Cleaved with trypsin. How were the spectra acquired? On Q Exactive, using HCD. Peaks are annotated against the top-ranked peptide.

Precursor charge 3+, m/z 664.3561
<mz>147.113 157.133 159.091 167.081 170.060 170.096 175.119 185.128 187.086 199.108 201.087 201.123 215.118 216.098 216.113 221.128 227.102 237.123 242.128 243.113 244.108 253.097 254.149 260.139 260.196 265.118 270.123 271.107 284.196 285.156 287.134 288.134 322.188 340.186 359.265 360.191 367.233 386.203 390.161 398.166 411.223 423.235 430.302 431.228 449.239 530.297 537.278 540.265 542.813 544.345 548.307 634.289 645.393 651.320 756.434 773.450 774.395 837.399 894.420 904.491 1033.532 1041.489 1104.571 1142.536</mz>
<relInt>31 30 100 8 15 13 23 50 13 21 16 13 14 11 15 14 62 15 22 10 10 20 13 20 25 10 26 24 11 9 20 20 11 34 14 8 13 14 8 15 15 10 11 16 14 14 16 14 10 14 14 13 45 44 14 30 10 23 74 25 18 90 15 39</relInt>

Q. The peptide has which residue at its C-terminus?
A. K = lysine.

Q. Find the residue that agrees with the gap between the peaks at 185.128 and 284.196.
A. That is a gap of 99.068, so it matches valine (V) (residue mass 99.068).

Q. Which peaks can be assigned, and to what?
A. 147.113 -> y1, 157.133 -> a2, 185.128 -> b2, 260.196 -> y2, 284.196 -> b3, 285.156 -> internal NAV, 287.134 -> internal TNA, 340.186 -> internal PEI, 359.265 -> y3, 367.233 -> b4-18, 386.203 -> internal TNAV, 411.223 -> internal PEIA, 430.302 -> y4, 530.297 -> b5-18, 540.265 -> internal PEIAE, 544.345 -> y5, 548.307 -> b5, 645.393 -> y6, 773.450 -> y7, 774.395 -> b7, 904.491 -> y8, 1033.532 -> y9, 1104.571 -> y10

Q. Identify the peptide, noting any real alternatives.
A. LAVTYPEIAEMQTNAVIK
Est. probability: 0.99

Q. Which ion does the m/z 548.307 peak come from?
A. m/z 548.307: b5, the first 5 residues (LAVTY), charge 1+.

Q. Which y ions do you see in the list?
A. y1, y2, y3, y4, y5, y6, y7, y8, y9 and y10.

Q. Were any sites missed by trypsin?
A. Missed sites: 0.